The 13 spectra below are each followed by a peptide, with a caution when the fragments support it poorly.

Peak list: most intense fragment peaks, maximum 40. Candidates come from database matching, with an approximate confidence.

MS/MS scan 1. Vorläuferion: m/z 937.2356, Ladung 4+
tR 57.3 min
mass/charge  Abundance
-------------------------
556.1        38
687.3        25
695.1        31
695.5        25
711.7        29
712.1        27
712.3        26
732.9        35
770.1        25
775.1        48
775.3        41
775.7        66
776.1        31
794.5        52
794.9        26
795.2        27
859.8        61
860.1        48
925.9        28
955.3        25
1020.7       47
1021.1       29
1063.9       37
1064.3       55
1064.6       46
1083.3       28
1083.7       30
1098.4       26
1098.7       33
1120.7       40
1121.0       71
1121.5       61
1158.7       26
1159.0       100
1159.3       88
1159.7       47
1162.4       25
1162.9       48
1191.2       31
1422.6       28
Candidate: (tmtpro)-GMQGPPHPHGIQGGPGSQGIQGPVSQGPLMGLNPR at M+1 (fair)
Neutral mass: 3744.913 Da (M+1 peak)
Peaks accounted for:
556.1 y5
687.3 y6
711.7 y14^2
775.3 b5
775.7 y15^2
1063.9 b30^3
1098.4 b20^2
1120.7 b32^3
1158.7 b33^3
1162.4 b21^2
1422.6 y14

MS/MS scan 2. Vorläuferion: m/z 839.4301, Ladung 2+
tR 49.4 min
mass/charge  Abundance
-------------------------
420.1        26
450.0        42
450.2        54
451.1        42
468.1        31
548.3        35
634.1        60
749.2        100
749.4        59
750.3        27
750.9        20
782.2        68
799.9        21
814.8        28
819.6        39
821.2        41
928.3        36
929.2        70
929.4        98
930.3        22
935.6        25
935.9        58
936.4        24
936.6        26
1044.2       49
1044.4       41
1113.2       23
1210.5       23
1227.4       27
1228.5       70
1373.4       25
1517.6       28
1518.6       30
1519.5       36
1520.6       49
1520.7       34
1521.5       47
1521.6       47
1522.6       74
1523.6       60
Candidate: unassigned
Neutral mass: 1676.846 Da

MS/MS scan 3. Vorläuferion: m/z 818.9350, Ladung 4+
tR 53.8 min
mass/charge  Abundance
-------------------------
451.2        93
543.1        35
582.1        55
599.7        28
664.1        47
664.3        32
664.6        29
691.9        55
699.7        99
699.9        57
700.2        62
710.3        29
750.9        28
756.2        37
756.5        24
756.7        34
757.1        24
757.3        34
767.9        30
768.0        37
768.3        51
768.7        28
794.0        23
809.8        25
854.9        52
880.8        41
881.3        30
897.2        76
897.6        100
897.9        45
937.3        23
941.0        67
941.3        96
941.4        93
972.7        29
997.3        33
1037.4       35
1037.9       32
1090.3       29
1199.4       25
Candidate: (tmtpro)-AHLSENELEALEK(tmtpro)NDMEQMK(tmtpro) at M+1 (firm)
Monoisotopic mass: 3270.7046 Da; Bonds covered: 9 of 19; Neutral mass: 3271.711 Da (M+1 peak)
Peaks accounted for:
451.2 y1
582.1 y2
664.3 b9^2
699.7 b10^2
710.3 y3
756.7 b11^2
768.3 b15^3
897.6 b18^3
937.3 y10^2
941.3 b19^3
1037.9 y12^2
1199.4 y7

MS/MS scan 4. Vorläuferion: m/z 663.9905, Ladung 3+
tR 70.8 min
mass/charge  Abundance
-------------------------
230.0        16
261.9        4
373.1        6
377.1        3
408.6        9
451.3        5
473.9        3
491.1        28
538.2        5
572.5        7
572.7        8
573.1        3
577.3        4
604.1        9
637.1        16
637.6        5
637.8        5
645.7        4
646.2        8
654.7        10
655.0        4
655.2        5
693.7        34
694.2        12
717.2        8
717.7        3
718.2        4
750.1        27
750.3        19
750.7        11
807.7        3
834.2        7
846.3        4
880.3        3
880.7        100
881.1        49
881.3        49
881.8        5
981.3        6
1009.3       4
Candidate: (tmtpro)-DQQSAFYEILNM(ox)PN (good)
Monoisotopic mass: 1988.9474 Da; Bonds covered: 8 of 13; Neutral mass: 1988.950 Da
Peaks accounted for:
230.0 y2
377.1 y3
491.1 y4
572.7 b7^2
604.1 y5
637.1 b8^2
693.7 b9^2
717.2 y6
750.1 b10^2
834.2 b5
846.3 y7
880.7 b12^2
981.3 b6
1009.3 y8

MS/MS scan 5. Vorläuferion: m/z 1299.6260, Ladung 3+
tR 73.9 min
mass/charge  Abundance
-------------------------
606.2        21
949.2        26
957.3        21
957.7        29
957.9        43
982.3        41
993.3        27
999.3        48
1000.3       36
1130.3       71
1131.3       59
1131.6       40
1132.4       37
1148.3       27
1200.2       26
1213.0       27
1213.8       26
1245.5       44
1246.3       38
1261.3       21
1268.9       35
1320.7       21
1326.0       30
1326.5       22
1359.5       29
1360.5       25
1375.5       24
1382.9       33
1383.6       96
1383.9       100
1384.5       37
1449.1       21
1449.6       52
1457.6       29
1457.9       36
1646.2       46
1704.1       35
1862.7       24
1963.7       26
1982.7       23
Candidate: unidentified
Neutral mass: 3895.856 Da

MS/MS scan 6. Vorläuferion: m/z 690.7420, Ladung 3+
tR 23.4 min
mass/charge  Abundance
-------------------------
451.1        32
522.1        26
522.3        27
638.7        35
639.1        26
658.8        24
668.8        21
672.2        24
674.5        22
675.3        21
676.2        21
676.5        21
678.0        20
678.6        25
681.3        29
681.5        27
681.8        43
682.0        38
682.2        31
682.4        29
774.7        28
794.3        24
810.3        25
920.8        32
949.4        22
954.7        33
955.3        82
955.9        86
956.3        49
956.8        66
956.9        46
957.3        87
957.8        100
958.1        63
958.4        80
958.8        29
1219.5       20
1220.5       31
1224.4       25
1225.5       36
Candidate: (tmtpro)-K(tmtpro)GPSS(-h2o)TGASGQAK(tmtpro) (speculative) / (tmtpro)-K(tmtpro)GPS(-h2o)STGASGQAK(tmtpro) (speculative) / (tmtpro)-K(tmtpro)GPSST(-h2o)GASGQAK(tmtpro) (speculative)
Neutral mass: 2069.204 Da
Peaks accounted for for the leading candidate:
451.1 y1
522.3 y2
638.7 y11^2 or b8^2
682.2 b9^2
774.7 b11^2
794.3 y5 or b2
810.3 b12^2

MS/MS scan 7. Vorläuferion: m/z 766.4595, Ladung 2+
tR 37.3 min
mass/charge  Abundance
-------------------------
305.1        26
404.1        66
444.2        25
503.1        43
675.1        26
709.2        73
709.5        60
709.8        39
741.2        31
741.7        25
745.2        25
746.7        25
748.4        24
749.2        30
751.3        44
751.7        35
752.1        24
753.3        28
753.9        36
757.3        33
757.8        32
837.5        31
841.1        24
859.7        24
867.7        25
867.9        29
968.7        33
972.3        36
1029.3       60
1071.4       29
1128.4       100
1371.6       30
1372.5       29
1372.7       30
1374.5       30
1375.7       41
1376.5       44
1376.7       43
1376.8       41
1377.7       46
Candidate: unknown
Neutral mass: 1530.904 Da

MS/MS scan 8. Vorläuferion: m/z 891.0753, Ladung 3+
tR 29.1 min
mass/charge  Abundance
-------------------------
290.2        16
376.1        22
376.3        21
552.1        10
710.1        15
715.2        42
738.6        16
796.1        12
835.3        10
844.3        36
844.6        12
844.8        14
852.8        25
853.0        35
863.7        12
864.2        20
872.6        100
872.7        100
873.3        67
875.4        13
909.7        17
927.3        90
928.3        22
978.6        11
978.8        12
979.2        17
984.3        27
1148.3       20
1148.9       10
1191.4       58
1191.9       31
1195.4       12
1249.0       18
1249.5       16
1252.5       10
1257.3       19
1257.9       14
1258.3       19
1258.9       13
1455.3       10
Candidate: (tmtpro)-APK(glut)PDGPGGGPGGSHMGGNYGDDR (tentative)
Neutral mass: 2670.204 Da
Peaks accounted for:
290.2 y2
376.1 b1
710.1 y14^2
715.2 b3
738.6 y15^2
796.1 y7 or y17^2
844.3 y18^2 or b15^2
853.0 y8
863.7 y19-H2O^2
872.7 y19^2
909.7 b16^2
927.3 b5
928.3 b5 iso1
979.2 y21^2
984.3 y9
1148.3 y23^2
1191.4 b22^2
1195.4 b9
1249.0 b23^2
1252.5 b10

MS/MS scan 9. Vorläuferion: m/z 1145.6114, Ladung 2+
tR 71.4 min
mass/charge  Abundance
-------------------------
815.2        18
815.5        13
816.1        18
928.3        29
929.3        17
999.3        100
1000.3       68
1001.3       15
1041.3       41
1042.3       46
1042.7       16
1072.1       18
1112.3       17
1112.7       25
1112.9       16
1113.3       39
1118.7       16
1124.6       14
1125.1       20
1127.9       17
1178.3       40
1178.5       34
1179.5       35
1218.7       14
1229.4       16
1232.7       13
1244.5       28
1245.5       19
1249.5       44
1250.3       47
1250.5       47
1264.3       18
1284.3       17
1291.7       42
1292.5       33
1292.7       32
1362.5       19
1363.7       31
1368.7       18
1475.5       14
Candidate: (tmtpro)-AFYEILHLPNLNEEQR (good)
Monoisotopic mass: 2289.2078 Da; Bonds covered: 5 of 15; Neutral mass: 2289.208 Da
Peaks accounted for:
815.2 b4
928.3 b5
929.3 b5 iso1
999.3 y8
1000.3 y8 iso1
1041.3 b6
1112.3 y9
1178.5 b7
1249.5 y10
1291.7 b8
1292.5 b8 iso1
1362.5 y11
1475.5 y12

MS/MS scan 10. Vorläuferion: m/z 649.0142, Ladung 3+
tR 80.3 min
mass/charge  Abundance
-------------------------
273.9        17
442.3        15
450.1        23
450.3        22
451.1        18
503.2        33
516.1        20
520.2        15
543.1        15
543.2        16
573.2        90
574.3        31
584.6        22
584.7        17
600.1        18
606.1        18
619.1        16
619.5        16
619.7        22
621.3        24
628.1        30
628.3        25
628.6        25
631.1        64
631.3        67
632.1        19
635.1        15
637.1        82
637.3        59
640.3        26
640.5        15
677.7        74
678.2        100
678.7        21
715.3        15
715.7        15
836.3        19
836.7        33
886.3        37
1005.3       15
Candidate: (tmtpro)-DLEEFFSTVGK(glut)VR (speculative)
Neutral mass: 1944.021 Da
Peaks accounted for:
516.1 y3
543.2 b6^2
573.2 y4
574.3 y4 iso1
628.3 b8-H2O^2
637.1 b8^2
715.3 b10^2
836.7 b11^2
886.3 b12^2

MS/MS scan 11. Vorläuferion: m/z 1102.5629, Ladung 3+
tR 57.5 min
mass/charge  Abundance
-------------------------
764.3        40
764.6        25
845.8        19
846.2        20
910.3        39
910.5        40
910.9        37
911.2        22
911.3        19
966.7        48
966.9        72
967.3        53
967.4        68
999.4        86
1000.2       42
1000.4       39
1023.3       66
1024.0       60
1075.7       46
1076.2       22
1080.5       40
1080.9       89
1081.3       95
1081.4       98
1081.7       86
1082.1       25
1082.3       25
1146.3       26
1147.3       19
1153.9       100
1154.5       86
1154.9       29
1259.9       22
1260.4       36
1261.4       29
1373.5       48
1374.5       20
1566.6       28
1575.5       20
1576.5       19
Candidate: (tmtpro)-NK(tmtpro)DQQSAFYEILNM(ox)PNLNEEQR (good)
Monoisotopic mass: 3304.6643 Da; Bonds covered: 9 of 21; Neutral mass: 3304.667 Da
Peaks accounted for:
764.3 b8^2
846.2 b9^2
910.5 b10^2
966.9 b11^2
999.4 y8
1023.3 b12^2
1080.9 b13^2
1146.3 y9
1147.3 y9 iso1
1153.9 b14^2
1259.9 b16^2
1260.4 y10
1261.4 y10 iso1
1373.5 y11 or b18^2
1566.6 b21^2

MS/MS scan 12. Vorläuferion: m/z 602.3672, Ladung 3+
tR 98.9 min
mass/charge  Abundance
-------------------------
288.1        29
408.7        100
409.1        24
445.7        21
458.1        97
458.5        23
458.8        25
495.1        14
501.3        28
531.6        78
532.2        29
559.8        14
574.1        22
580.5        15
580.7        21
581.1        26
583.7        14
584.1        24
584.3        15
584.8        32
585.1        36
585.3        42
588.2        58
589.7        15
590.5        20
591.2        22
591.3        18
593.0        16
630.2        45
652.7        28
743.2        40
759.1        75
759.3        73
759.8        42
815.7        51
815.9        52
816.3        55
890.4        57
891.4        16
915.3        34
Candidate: (tmtpro)-GVLK(glut)VFLENVIR (good)
Monoisotopic mass: 1804.0783 Da; Bonds covered: 8 of 11; Neutral mass: 1804.080 Da
Peaks accounted for:
288.1 y2
408.7 b4^2
445.7 y7^2
458.1 b5^2
495.1 y8^2
501.3 y4
531.6 b6^2
574.1 b3
588.2 b7^2
630.2 y5
652.7 b8^2
743.2 y6
759.1 b10^2
815.9 b11^2
890.4 y7
891.4 y7 iso1
915.3 b5

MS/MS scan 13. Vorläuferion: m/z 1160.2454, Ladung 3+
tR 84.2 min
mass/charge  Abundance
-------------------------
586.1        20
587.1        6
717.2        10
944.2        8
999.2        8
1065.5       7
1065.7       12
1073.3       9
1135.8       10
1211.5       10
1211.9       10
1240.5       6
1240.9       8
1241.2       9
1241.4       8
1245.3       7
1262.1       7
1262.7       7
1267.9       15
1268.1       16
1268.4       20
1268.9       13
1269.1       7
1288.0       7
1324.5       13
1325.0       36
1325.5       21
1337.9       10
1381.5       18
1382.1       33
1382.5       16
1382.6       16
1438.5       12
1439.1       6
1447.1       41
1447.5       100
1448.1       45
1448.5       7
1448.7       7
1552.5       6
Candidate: (tmtpro)-ADNNFNK(tmtpro)EQQNAFYEILNMPNLNE (good)
Monoisotopic mass: 3477.7120 Da; Bonds covered: 6 of 23; Neutral mass: 3477.714 Da
Peaks accounted for:
586.1 y5
587.1 y5 iso1
717.2 y6
1065.7 b13^2
1211.9 b15^2
1241.2 y18-H2O^2
1268.4 b16^2
1325.0 b17^2
1382.1 b18^2
1447.5 b19^2

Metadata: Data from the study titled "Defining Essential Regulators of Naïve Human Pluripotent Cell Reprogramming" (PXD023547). The biological material was derived from Homo sapiens. The study identifies regulators of human primed-to-naïve pluripotent stem cell reprogramming using a genome-wide CRISPR screen. The mass spectrometry part uses qPLEX-RIME to compare chromatin-bound interactors of the PRC1.3 subunit PCGF3 in primed cells, primed cells after 48 hours in 5i/L/A reprogramming medium, naïve cells and primed cells lacking PCGF3/5, multiplexed with TMT 16-plex. Conditions of this sample: material: pluripotent stem cell chromatin; extract: anti-PCGF3+5 chromatin immunoprecipitation (RIME). Proteins were subjected to digestion with trypsin. The instrument in this experiment was Orbitrap Fusion Lumos; ions were fragmented by CID. Fragment m/z values are accurate only to about 0.5.